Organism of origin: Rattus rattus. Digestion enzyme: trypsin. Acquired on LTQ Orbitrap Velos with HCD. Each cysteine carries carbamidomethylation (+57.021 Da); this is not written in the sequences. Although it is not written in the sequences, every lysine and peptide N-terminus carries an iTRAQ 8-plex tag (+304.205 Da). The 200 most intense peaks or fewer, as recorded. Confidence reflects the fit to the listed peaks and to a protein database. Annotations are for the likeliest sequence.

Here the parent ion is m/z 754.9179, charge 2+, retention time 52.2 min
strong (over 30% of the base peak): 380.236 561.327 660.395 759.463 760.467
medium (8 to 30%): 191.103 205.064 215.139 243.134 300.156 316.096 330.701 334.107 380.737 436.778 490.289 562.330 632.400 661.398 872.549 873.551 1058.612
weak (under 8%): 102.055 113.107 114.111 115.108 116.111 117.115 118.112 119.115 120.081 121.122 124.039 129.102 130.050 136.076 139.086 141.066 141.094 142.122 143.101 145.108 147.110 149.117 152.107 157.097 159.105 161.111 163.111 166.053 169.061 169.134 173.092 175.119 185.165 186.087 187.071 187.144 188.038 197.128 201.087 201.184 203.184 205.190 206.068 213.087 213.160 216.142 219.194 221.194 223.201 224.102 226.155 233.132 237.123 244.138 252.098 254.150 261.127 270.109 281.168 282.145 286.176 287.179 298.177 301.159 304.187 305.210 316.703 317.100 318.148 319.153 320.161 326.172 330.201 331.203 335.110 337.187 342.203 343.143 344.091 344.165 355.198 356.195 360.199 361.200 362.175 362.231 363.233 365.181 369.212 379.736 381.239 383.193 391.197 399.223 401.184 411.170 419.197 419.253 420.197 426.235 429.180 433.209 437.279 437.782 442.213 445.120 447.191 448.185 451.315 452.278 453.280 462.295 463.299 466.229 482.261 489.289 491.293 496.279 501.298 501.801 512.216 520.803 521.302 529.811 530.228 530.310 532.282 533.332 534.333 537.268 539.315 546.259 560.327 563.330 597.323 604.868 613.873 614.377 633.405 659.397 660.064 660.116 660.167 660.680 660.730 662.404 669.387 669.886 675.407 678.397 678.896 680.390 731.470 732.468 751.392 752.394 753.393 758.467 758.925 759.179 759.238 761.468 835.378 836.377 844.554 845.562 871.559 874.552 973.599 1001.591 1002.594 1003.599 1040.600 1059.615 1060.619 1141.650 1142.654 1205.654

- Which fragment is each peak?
  imm(E): 102.055
tag reporter: 113.107
tag reporter: 114.111
tag reporter: 115.108
tag reporter: 116.111
tag reporter: 117.115
tag reporter: 118.112
tag reporter: 119.115
tag reporter: 121.122
EG-H2O internal: 169.061
y2-H2O: 173.092
VL-CO internal: 185.165
EG internal: 187.071
LT-CO internal: 187.144
y2: 191.103
LT-H2O internal: 197.128
GM[Oxidation] internal: 205.064
GM[Oxidation] internal iso1: 206.068
VL internal: 213.160
LT internal: 215.139
LT internal iso1: 216.142
M[Oxidation]L-CO internal: 233.132
LE internal: 243.134
LE internal iso1: 244.138
M[Oxidation]L internal: 261.127
LEG-H2O internal: 282.145
y3-H2O: 286.176
y3-H2O iso1: 287.179
LEG internal: 300.156
LEG internal iso1: 301.159
y3: 304.187
tag ion: 305.210
EGM[Oxidation]-H2O internal: 316.096
EGM[Oxidation]-H2O internal iso1: 317.100
GM[Oxidation]L internal: 318.148
GM[Oxidation]L internal iso1: 319.153
EGM[Oxidation] internal: 334.107
EGM[Oxidation] internal iso1: 335.110
VLE internal: 342.203
M[Oxidation]LT-H2O internal: 344.165
M[Oxidation]LT internal: 362.175
b1: 362.231
b1 iso1: 363.233
VLEG internal: 399.223
GM[Oxidation]LT internal: 419.197
b2: 419.253
GM[Oxidation]LT internal iso1: 420.197
y4-H2O: 433.209
LEGM[Oxidation] internal: 447.191
a3: 462.295
a3 iso1: 463.299
b3: 490.289
b3 iso1: 491.293
a4: 533.332
a4 iso1: 534.333
b4: 561.327
b4 iso1: 562.330
b4 iso2: 563.330
a5: 632.400
a5 iso1: 633.405
b5: 660.395
b5 iso1: 661.398
b5 iso2: 662.404
a6: 731.470
a6 iso1: 732.468
b6: 759.463
b6 iso1: 760.467
b6 iso2: 761.468
a7: 844.554
a7 iso1: 845.562
b7: 872.549
b7 iso1: 873.551
b7 iso2: 874.552
a8: 973.599
b8: 1001.591
b8 iso1: 1002.594
b8 iso2: 1003.599
b9-H2O: 1040.600
b9: 1058.612
b9 iso1: 1059.615
b9 iso2: 1060.619
b10-CH4SO: 1141.650
b10-CH4SO iso1: 1142.654
b10: 1205.654

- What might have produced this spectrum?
  GGAAVVLEGM[Oxidation]LTA
Confidence: confident
Close rivals: none in contention

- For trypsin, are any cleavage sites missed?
  None.

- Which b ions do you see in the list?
  b1, b2, b3, b4, b5, b6, b7, b8, b9 and b10.

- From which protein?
  Phenazine biosynthesis-like domain-containing protein (Pbld, Q68G31, Rattus norvegicus), residues 276 to 288 (other genes whose proteins hold it: 2).

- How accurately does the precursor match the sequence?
  Theory gives m/z 754.9184; the error is then -0.7 ppm.